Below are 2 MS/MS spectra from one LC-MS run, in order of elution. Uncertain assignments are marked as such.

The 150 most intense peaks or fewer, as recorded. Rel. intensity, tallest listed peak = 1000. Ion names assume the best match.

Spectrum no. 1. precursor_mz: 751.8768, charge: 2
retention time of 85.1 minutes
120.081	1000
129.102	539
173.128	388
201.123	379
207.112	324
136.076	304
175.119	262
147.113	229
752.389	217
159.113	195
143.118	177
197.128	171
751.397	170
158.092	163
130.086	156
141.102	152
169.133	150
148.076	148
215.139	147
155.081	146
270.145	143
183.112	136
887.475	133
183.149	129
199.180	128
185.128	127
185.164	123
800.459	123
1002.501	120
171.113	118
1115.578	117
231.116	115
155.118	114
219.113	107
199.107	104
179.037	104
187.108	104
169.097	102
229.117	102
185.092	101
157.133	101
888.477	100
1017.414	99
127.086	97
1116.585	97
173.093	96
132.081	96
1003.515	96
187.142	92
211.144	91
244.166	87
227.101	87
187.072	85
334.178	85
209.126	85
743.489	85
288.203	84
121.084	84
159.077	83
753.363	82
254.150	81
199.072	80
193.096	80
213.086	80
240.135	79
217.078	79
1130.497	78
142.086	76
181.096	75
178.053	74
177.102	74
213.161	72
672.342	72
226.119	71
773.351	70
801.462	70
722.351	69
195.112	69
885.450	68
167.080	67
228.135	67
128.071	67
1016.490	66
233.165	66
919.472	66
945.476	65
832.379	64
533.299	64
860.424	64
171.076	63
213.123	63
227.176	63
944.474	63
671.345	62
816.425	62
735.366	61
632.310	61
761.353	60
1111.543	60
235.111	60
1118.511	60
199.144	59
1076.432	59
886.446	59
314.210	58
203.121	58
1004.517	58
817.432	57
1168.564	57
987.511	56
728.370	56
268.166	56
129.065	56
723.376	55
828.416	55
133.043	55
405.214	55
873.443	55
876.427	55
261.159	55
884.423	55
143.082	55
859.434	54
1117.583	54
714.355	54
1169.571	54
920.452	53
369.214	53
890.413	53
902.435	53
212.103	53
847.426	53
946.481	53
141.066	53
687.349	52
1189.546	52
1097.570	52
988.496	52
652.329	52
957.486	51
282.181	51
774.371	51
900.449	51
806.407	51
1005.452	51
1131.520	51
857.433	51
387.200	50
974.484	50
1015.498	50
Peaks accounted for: 158.092 [y1-NH3]; 175.119 [y1]; 240.135 [b2-H2O]; 387.200 [b3]; 671.345 [b6]; 672.342 [b6 13C]; 687.349 [y14++]; 728.370 [b7]; 774.371 [y8]; 884.423 [y10-H2O]; 902.435 [y10]; 1097.570 [y12-H2O]; 1115.578 [y12]; 1116.585 [y12 13C]; 1117.583 [y12 13C2]
Putative IDs: {"KEEGRAGAGLGDGER at M+1": "85%", "PSFQQDPSRRER": "5%"}
Different peptides fit this precursor.
Elemental formula: C59H100N22O24; Protein's organism: Homo sapiens

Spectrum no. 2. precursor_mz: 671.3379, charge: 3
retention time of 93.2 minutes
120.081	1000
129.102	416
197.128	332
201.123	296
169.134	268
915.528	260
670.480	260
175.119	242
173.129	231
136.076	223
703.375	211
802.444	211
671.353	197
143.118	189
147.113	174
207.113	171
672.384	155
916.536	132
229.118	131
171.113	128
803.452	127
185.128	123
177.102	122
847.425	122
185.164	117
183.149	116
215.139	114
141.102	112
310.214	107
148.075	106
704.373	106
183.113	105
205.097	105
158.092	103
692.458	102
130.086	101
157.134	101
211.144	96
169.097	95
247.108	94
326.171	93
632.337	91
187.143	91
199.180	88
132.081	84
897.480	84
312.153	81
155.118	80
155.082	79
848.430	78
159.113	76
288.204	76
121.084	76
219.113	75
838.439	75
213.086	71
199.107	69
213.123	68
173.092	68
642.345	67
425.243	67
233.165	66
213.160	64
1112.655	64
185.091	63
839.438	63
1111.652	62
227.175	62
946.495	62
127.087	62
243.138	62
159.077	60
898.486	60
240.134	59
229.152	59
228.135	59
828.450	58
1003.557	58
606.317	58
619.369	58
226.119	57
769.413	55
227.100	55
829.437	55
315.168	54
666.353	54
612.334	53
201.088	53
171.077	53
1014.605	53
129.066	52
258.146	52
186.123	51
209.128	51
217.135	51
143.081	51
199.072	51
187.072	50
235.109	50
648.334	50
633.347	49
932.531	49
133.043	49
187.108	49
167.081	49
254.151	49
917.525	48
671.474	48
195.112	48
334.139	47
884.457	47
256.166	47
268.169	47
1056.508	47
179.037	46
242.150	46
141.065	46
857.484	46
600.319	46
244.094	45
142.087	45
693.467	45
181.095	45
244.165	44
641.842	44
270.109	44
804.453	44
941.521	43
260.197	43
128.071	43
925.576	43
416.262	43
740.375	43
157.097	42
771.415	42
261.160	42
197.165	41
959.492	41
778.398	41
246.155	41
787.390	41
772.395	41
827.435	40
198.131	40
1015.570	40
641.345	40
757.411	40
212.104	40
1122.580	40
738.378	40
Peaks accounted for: 129.102 [y1-H2O]; 130.086 [y1-NH3]; 147.113 [y1]; 169.097 [b3-H2O++]; 171.113 [y3++]; 209.128 [b2-NH3]; 242.150 [b4++]; 244.165 [y2]; 326.171 [y6-NH3++]; 612.334 [b5]; 666.353 [b6-NH3]; 778.398 [b14-H2O++]; 787.390 [b14++]; 884.457 [b8]
Putative IDs: {"KPEKEASNSSRETEPPPK at M+1": "30%", "KPEKEASN(deam)SSRETEPPPK": "30%"}
A deamidated peptide is hard to tell from a heavier isotope of the unmodified one.

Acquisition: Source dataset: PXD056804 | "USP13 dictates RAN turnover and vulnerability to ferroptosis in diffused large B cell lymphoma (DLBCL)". Biological source: Homo sapiens. Conditions of this sample: strain: HEK293T; material: cells; genotype: empty vector; medium: DMEM with 10% fetal bovine serum; time: 48 h after transfection. The sample was digested using trypsin. MS/MS on Q Exactive, fragmentation by HCD.